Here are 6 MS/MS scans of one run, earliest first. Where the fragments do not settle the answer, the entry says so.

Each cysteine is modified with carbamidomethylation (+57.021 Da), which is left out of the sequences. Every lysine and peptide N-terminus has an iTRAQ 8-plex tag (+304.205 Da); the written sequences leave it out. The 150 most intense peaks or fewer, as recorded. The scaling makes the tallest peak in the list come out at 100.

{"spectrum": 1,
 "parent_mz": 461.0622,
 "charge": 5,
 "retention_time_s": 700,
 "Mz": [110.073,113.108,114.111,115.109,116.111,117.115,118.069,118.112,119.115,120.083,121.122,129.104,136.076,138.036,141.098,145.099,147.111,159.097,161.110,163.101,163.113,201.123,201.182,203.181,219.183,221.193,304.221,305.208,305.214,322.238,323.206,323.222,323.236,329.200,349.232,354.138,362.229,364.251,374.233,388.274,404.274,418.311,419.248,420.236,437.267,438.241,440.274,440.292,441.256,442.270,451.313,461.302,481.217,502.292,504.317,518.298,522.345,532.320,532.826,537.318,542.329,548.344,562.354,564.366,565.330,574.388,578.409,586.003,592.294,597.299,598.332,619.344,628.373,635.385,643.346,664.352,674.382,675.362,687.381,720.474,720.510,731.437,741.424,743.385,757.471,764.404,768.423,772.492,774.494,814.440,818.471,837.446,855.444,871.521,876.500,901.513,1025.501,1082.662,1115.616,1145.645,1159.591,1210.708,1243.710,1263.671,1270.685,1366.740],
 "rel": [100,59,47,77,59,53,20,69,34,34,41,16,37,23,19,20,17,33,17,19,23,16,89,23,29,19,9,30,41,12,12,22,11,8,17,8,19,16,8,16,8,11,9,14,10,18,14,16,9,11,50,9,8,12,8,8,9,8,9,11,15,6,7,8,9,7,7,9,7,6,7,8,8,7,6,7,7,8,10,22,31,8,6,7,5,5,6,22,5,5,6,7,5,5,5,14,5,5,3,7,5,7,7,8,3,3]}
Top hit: no peptide assigned

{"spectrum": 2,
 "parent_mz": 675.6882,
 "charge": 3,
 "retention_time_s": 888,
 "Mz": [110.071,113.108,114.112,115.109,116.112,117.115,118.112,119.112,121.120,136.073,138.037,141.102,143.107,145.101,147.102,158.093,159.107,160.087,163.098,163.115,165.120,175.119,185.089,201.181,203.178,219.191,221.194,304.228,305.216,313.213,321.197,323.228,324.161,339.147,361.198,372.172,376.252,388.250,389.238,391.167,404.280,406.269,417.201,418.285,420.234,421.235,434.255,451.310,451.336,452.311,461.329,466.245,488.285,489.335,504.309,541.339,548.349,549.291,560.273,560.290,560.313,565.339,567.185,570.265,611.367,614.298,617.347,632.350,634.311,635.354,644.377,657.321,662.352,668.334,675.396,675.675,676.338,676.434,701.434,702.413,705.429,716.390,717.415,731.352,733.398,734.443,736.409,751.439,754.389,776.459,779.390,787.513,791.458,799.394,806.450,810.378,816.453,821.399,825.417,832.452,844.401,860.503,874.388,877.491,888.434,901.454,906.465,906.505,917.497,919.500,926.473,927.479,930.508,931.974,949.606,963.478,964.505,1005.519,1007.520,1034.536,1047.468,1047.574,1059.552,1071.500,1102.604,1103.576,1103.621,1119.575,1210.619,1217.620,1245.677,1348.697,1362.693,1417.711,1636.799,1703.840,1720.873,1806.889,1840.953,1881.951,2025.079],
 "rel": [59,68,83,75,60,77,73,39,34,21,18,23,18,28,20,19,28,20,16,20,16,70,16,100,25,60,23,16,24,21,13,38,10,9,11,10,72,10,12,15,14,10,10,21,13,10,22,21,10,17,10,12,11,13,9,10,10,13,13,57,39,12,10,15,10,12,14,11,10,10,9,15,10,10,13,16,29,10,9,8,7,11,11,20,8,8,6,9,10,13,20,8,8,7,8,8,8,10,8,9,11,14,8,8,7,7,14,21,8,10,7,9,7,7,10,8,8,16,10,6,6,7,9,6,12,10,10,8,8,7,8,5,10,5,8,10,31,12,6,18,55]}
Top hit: AIQSSDPSRFENLTR
Confidence: 40%
Not ruled out: something else (prob. 60%)
Assigned peaks: 113.108 tag reporter, 114.112 tag reporter, 115.109 tag reporter, 116.112 tag reporter, 117.115 tag reporter, 118.112 tag reporter, 119.112 tag reporter, 121.120 tag reporter, 158.093 y_1-NH3, 175.119 y_1, 376.252 b_1, 489.335 b_2, 560.290 y_9^2+, 779.390 y_6, 791.458 b_5, 825.417 y_14^2+, 917.497 y_7-H2O, 1005.519 y_8-NH3, 1119.575 y_9, 1636.799 b_12, 2025.079 precursor

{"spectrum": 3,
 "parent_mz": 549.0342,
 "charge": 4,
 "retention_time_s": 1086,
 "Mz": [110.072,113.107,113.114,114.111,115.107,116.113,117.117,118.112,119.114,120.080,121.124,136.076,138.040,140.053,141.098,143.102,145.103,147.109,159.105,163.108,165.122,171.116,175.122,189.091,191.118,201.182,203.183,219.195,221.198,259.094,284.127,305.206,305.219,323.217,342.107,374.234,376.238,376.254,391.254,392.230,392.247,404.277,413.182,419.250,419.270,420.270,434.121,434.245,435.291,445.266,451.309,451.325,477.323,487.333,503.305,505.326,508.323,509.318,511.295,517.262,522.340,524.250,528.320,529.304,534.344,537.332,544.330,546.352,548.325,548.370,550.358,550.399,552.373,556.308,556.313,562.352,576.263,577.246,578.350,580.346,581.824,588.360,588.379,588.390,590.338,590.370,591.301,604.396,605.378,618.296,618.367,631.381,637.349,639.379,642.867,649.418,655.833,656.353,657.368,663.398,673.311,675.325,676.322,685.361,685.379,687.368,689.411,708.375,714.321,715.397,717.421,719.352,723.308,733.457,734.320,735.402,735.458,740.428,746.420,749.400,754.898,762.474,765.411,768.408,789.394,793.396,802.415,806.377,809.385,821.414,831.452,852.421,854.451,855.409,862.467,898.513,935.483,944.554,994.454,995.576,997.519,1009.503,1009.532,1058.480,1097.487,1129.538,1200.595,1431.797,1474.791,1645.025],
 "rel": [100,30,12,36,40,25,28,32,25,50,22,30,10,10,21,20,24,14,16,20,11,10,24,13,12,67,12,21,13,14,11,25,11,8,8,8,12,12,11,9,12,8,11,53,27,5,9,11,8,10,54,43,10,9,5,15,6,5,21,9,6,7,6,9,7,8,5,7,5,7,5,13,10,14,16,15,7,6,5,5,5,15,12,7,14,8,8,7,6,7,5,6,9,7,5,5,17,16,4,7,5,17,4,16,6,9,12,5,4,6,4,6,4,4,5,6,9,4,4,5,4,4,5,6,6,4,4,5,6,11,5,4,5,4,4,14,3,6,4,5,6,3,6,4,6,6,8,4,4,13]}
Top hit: NHEPTPWEYFHK
Confidence: 90%
Not ruled out: n/a
Modifications: only the fixed ones
Elemental formula: C89[13C]14H145N25[15N]2O26
Share of listed intensity explained: 32%
Backbone bonds with an ion: 8 of 11
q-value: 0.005
Order taken from the database: P4-T5, P6-E8
Assigned peaks: 110.072 imm H, 113.107 tag reporter, 113.114 tag reporter, 114.111 tag reporter, 115.107 tag reporter, 116.113 tag reporter, 117.117 tag reporter, 118.112 tag reporter, 119.114 tag reporter, 136.076 imm Y, 391.254 a_1, 413.182 internal-PWE, 419.250 b_1, 451.325 y_1, 528.320 a_2, 556.313 b_2, 577.246 internal-EYFH, 588.379 y_2, 655.833 y_7^2+, 657.368 a_3, 685.361 b_3, 735.458 y_3, 754.898 y_9^2+, 898.513 y_4, 1009.532 y_5-H2O

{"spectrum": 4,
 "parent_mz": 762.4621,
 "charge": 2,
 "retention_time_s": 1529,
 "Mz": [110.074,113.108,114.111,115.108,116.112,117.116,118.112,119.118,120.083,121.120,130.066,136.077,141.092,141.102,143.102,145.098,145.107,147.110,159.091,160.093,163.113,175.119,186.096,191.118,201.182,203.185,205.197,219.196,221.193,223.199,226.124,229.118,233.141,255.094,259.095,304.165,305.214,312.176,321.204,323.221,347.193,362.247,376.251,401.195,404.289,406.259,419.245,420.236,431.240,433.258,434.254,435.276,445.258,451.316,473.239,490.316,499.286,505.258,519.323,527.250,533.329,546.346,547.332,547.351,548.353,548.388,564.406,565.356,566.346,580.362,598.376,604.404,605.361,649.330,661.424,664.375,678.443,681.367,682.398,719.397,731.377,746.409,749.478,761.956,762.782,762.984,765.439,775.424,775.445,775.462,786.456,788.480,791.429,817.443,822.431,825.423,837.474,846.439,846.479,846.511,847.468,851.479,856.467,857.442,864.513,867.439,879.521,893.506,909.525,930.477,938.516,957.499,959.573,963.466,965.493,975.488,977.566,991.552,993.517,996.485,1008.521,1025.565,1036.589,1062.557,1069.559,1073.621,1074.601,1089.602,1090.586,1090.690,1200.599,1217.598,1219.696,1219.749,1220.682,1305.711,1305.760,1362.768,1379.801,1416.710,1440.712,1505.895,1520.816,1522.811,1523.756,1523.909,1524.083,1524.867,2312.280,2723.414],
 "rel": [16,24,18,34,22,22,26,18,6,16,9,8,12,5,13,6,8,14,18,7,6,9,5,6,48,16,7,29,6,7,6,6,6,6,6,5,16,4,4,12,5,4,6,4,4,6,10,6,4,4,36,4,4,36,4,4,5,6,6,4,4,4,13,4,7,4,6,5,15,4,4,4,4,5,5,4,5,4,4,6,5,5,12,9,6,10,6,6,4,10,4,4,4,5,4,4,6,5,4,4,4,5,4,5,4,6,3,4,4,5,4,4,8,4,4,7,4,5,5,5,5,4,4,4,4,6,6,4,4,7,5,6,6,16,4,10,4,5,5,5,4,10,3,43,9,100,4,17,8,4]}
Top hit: EILDALNK
Confidence: 80%
Not ruled out: something else (prob. 20%)
Assigned peaks: 113.108 tag reporter, 114.111 tag reporter, 115.108 tag reporter, 116.112 tag reporter, 117.116 tag reporter, 118.112 tag reporter, 119.118 tag reporter, 121.120 tag reporter, 406.259 a_1, 434.254 b_1, 451.316 y_1, 547.332 b_2, 547.351 y_2-H2O, 565.356 y_2, 661.424 y_3-NH3, 678.443 y_3, 749.478 y_4, 775.445 b_4, 846.479 b_5, 846.511 y_5-H2O, 847.468 y_5-NH3, 864.513 y_5, 959.573 b_6, 1073.621 b_7, 1090.690 y_7, 1523.909 precursor

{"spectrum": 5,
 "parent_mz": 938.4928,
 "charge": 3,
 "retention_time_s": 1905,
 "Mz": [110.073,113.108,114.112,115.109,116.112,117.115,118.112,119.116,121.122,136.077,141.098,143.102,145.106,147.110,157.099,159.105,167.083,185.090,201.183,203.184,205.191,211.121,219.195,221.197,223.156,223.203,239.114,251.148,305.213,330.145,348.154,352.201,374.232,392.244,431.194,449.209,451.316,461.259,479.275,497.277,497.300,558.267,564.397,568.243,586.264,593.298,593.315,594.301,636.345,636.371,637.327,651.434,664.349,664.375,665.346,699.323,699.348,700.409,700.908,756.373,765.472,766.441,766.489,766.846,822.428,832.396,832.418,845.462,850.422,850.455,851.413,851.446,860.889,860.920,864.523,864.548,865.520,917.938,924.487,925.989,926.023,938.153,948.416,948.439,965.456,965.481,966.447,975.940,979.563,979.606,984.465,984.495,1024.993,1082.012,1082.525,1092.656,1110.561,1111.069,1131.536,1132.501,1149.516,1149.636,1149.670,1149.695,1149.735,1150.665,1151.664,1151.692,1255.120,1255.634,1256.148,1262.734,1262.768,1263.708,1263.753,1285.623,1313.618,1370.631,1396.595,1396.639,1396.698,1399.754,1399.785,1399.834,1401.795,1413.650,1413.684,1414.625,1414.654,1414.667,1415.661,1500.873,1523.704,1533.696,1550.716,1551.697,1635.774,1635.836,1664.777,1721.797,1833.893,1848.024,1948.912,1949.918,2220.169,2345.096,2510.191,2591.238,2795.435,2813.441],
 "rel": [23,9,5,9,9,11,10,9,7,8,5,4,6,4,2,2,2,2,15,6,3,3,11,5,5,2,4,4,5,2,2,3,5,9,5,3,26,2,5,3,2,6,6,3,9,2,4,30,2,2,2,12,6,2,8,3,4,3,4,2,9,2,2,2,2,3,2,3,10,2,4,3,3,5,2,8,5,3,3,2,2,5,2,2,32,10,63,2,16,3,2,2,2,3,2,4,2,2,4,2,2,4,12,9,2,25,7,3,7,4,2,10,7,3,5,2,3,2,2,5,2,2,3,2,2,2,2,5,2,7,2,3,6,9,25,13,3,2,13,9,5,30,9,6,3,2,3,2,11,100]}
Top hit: SSNAWDPSYTHIGIDVNSIK picked at isotope +1
Confidence: 90%
Not ruled out: n/a
Modifications: only the fixed ones
Elemental formula: C111[13C]14H194N32[15N]2O39
Share of listed intensity explained: 53%
Backbone bonds with an ion: 17 of 19
Order taken from the database: P7-Y9
Assigned peaks: 110.073 imm H, 113.108 tag reporter, 114.112 tag reporter, 115.109 tag reporter, 116.112 tag reporter, 117.115 tag reporter, 118.112 tag reporter, 119.116 tag reporter, 121.122 tag reporter, 136.077 imm Y, 185.090 internal-PS, 223.156 internal-HI-CO, 239.114 internal-TH, 251.148 internal-HI, 305.213 cleaved tag, 330.145 internal-PSY-H2O, 348.154 internal-PSY, 374.232 y_4-H2O^2+, 392.244 b_1, 451.316 y_1, 461.259 b_2-H2O, 479.275 b_2, 564.397 y_2, 593.315 b_3, 651.434 y_3, 664.349 b_4, 700.409 y_10^2+, 700.908 y_10^2+ 13C, 765.472 y_4, 766.846 b_11-H2O^2+, 832.396 b_12^2+, 832.418 b_5-H2O, 850.422 b_5, 860.920 b_13^2+, 864.548 y_5, 938.153 precursor^3+, 948.439 b_6-NH3, 965.456 b_6, 966.447 b_15-NH3^2+, 979.563 y_6, 1092.656 y_7, 1110.561 y_17^2+, 1111.069 y_17^2+ 13C, 1131.536 b_8-H2O, 1132.501 b_8-NH3, 1149.670 y_8, 1150.665 y_8 13C, 1151.664 y_8 13C2, 1262.768 y_9, 1396.639 b_10-NH3, 1399.834 y_10, 1413.650 b_10, 1414.654 b_10 13C, 1415.661 b_10 13C2, 1500.873 y_11, 1533.696 b_11-NH3, 1550.716 b_11, 1833.893 b_14, 1848.024 y_14, 1948.912 b_15, 1949.918 b_15 13C, 2220.169 y_17, 2345.096 b_19-NH3

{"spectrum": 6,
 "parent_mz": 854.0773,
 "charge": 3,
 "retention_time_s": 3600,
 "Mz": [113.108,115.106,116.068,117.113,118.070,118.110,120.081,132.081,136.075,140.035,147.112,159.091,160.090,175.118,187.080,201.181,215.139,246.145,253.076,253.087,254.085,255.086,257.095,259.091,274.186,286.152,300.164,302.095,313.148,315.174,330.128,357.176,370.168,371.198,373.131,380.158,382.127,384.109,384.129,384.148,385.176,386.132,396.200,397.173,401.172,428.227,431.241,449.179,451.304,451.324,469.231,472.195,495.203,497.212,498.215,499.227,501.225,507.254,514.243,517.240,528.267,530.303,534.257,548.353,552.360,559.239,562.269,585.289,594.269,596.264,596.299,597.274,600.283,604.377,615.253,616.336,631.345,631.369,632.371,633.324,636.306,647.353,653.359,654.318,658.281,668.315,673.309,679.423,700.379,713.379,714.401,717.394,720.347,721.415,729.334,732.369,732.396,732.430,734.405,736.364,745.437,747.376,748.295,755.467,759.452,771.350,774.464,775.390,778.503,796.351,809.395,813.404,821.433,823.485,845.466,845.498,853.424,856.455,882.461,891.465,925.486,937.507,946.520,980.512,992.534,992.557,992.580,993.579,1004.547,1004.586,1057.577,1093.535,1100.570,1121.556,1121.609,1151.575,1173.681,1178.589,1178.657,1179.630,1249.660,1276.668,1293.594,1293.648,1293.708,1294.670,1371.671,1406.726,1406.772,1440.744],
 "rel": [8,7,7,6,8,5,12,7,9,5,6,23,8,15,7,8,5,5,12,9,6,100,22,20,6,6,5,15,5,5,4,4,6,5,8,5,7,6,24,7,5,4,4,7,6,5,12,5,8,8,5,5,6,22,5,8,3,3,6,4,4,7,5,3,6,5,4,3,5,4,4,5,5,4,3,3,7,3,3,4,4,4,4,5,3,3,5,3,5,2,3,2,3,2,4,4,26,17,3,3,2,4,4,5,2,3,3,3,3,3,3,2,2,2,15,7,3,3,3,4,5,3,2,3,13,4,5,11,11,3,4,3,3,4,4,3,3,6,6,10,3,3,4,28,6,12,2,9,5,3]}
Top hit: no reliable match

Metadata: The sample analysed here came from Arachis hypogaea. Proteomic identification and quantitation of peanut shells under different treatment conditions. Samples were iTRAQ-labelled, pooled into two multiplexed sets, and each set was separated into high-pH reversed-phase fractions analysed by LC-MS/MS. iTRAQ-labelled peptides pooled, fractionated by high-pH (pH 9.8) reversed-phase HPLC on a Prominence system, fractions analysed on a TripleTOF 5600. Sample details: run type: fraction series; material: shell; extract: high-pH reversed-phase peptide fraction; itraq channels: mixed treatment conditions. Proteins were subjected to digestion with trypsin. Spectrometer: TripleTOF 5600.